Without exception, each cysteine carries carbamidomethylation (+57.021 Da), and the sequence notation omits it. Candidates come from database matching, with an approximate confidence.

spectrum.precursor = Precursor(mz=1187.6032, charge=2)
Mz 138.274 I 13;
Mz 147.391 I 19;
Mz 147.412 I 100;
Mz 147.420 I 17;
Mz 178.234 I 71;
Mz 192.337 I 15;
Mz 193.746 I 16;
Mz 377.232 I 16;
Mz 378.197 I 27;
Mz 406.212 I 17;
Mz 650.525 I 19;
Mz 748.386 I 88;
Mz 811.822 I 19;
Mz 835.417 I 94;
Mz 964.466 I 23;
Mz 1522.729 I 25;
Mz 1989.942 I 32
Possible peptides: {"TPAGSVNLLDDTLLESPSSVSGSK": "60%", "none of these": "40%"}
Peak labels:
378.197 → y4
748.386 → y8
835.417 → y9
964.466 → y10

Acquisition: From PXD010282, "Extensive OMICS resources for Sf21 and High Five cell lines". Species in the dataset: Spodoptera frugiperda and Trichoplusia ni. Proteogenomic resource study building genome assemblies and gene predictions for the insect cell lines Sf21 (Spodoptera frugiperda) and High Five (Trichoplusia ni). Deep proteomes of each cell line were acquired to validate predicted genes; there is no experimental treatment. The sample: strain: High Five; material: cells; extract: tryptic peptides, high pH reversed-phase prefractionated; method: MaxQuant Andromeda peak list, HCD FTMS. The protein sample was treated with trypsin for digestion. Multiply charged fragments may be listed at their singly charged m/z, since the data were charge-deconvoluted.